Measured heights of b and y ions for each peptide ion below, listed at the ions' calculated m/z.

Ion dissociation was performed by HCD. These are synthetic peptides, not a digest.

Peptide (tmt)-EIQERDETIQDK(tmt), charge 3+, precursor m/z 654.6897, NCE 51
359.213 999 b1
376.276 509 y1
443.253 40 b5++
472.297 500 b2
491.303 150 y2
500.767 80 b6++
565.288 40 b7++
600.355 330 b3
615.812 10 b8++
619.361 110 y3
729.398 140 b4
732.445 30 y4
833.493 10 y5
1000.526 20 b6

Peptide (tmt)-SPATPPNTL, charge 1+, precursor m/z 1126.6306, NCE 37
233.150 20 y2
317.202 549 b1
347.193 30 y3
414.255 30 b2
444.245 240 y4
485.292 500 b3
541.298 999 y5
586.340 480 b4
642.346 20 y6
683.393 10 b5
810.436 20 y8
894.488 10 b7

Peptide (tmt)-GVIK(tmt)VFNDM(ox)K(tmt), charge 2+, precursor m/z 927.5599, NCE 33
287.192 100 b1
376.276 333 y1
386.260 400 b2
499.344 355 b3
523.311 877 y2
608.895 44 b7++
638.338 78 y3
666.408 500 b8++
678.391 78 y7++
734.934 144 y8++
752.381 78 y4
784.468 67 y9++
856.602 488 b4
899.449 200 y5
955.670 433 b5
998.518 178 y6
1102.739 200 b6
1216.782 100 b7
1331.809 999 b8
1355.776 78 y7

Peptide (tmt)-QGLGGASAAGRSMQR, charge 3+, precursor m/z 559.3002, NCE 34
175.119 999 y1
261.129 40 y4++
303.178 60 y2
339.179 40 y5++
358.229 170 b1
415.250 240 b2
434.218 40 y3
521.250 150 y4
528.334 130 b3
546.272 40 y11++
574.783 80 y12++
585.356 150 b4
631.325 110 y13++
642.377 390 b5
659.836 200 y14++
687.362 70 b13++
713.414 200 b6
751.391 190 b14++
800.446 150 b7
871.484 70 b8
963.479 70 y9

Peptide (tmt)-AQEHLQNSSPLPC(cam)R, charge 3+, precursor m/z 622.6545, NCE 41
175.119 210 y1
301.207 110 b1
335.150 20 y2
348.187 779 b4++
404.729 90 b5++
429.266 290 b2
432.202 280 y3
468.759 90 b6++
525.780 40 b7++
545.286 50 y4
558.308 999 b3
569.296 20 b8++
586.298 20 y10++
642.339 350 y5
695.367 410 b4
729.371 130 y6
808.451 70 b5
816.403 150 y7
930.446 210 y8
936.510 10 b6
1058.505 150 y9
1171.589 40 y10

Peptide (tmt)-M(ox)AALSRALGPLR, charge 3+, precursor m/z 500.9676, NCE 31
175.119 999 y1
193.132 20 y3++
221.642 20 y4++
278.184 30 y5++
377.206 50 b1
385.256 110 y3
391.753 80 y7++
435.269 30 y8++
438.252 210 b6++
442.277 500 y4
448.243 80 b2
473.771 40 b7++
491.811 50 y9++
519.280 160 b3
527.330 360 y10++
530.313 70 b8++
555.361 290 y5
558.823 549 b9++
562.849 559 y11++
607.350 80 b10++
626.398 490 y6
663.892 569 b11++
719.396 40 b5

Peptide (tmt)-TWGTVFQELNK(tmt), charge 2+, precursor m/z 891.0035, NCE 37
331.218 999 b1
376.276 705 y1
490.319 646 y2
517.297 313 b2
574.319 274 b3
603.403 411 y3
675.366 509 b4
732.445 215 y4
774.435 353 b5
860.504 176 y5
921.503 176 b6
1007.572 255 y6
1049.562 118 b7
1106.641 78 y7
1178.604 137 b8
1207.688 39 y8
1264.710 118 y9
1291.688 39 b9
1405.731 20 b10
1450.789 59 y10

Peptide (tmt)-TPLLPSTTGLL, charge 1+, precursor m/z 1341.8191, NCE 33
331.218 500 b1
428.271 10 b2
504.303 10 y5
541.355 669 b3
654.439 999 b4
688.388 250 y7
751.492 20 b5
801.472 50 y8
838.524 50 b6
939.571 40 b7
1011.608 70 y10
1040.619 30 b8
1097.640 40 b9
1210.724 50 b10

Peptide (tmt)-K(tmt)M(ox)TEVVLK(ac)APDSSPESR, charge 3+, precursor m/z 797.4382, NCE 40
175.119 200 y1
262.151 450 y2
294.218 50 b1++
437.699 60 y8++
482.781 529 b4++
488.246 230 y4
532.315 380 b5++
575.278 110 y5
581.849 280 b6++
587.428 90 b1
638.391 90 b7++
662.310 999 y6
723.444 40 b8++
777.337 180 y7
874.390 589 y8
945.427 290 y9
964.554 70 b4
1063.622 60 b5
1115.533 170 y10
1327.685 40 y12
1555.796 40 y14

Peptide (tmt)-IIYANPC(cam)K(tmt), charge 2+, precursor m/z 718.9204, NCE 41
343.254 999 b1
376.276 400 y1
456.338 589 b2
536.306 140 y2
619.402 400 b3
633.359 899 y3
690.439 270 b4
747.402 190 y4
804.482 180 b5
818.439 110 y5
981.503 120 y6
1094.587 60 y7

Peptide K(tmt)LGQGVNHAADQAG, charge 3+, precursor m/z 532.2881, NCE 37
147.076 300 y2
471.349 559 b2
528.371 310 b3
532.314 899 b8++
567.833 559 b9++
603.351 290 b10++
656.429 120 b4
660.865 999 b11++
713.451 140 b5
724.894 260 b12++
812.519 140 b6
926.562 350 b7